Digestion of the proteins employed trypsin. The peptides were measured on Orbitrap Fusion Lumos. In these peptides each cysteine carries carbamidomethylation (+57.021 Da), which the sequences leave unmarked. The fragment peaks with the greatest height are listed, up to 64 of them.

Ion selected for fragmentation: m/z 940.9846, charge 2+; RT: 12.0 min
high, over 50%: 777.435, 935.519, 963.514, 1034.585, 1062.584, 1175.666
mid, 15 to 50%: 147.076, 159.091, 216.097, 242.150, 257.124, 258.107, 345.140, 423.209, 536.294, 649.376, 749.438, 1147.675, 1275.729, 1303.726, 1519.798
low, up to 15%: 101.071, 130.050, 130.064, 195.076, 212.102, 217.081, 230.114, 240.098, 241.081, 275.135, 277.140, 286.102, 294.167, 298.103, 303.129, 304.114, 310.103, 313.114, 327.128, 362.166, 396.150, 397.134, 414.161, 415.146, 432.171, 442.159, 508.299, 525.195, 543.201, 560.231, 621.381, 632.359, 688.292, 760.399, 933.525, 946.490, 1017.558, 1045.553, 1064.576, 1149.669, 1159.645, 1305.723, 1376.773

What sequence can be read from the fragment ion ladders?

For the precursor at m/z 940.9846 in charge state 2+, the neutral mass is 1879.955 Da.

y series, read from the C-terminus, beginning at water plus a proton (19.018):
y1 147.076: +128.058 = Q
y2 275.135: +128.059 = Q
y3 362.166: +87.031 = S
From the final y ion to the full peptide (MH+): 1518.80 = residues not identified by this step

Series: b; read from: N-terminus; start: a proton (1.007):
b2 294.167: +293.160 = a gap that may be H + R (this step gives no order)
b3 423.209: +129.042 = E
b4 536.294: +113.085 = L/I
b5 649.376: +113.082 = L/I
b6 777.435: +128.059 = Q
b7 963.514: +186.079 = W
b8 1062.584: +99.070 = V
b9 1175.666: +113.082 = L/I
b10 1303.726: +128.060 = Q
b12 1519.798: +216.072 = a gap that may be D + T, or E + S (this step gives no order)
The gap from the last b ion to the whole peptide (MH+, less water) is 343.15, which corresponds to residues not identified by this step

Together the steps give (293.160 Da)ELLQWVLQ(216.072 Da)SQQ, with each open stretch written as its mass. L stands for leucine or isoleucine, which have the same mass.

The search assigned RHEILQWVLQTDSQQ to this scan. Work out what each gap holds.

RH accounts for the 293.160 gap (calc. 293.160).
TD accounts for the 216.072 gap (calc. 216.075).
The whole peptide comes to 1879.954 Da, against 1879.955 measured.

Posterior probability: 0.99
Annotated peaks:
m/z 101.071: immonium Q
m/z 130.050: y1-NH3
m/z 147.076: y1
m/z 159.091: immonium W
m/z 212.102: int. QT-H2O
m/z 216.097: int. SQ
m/z 217.081: int. TD
m/z 230.114: int. QT
m/z 242.150: int. LQ
m/z 257.124: y2-H2O
m/z 258.107: y2-NH3
m/z 275.135: y2
m/z 277.140: b2-NH3
m/z 286.102: int. TDS-H2O
m/z 294.167: b2
m/z 304.114: int. TDS
m/z 345.140: y3-NH3
m/z 362.166: y3
m/z 423.209: b3
m/z 432.171: int. QTDS
m/z 508.299: a4
m/z 536.294: b4
m/z 560.231: y5-H2O
m/z 621.381: a5
m/z 649.376: b5
m/z 688.292: y6-H2O
m/z 749.438: a6
m/z 760.399: b12++
m/z 777.435: b6
m/z 935.519: a7
m/z 946.490: b7-NH3
m/z 963.514: b7
m/z 1034.585: a8
m/z 1045.553: b8-NH3
m/z 1062.584: b8
m/z 1147.675: a9
m/z 1175.666: b9
m/z 1275.729: a10
m/z 1303.726: b10
m/z 1519.798: b12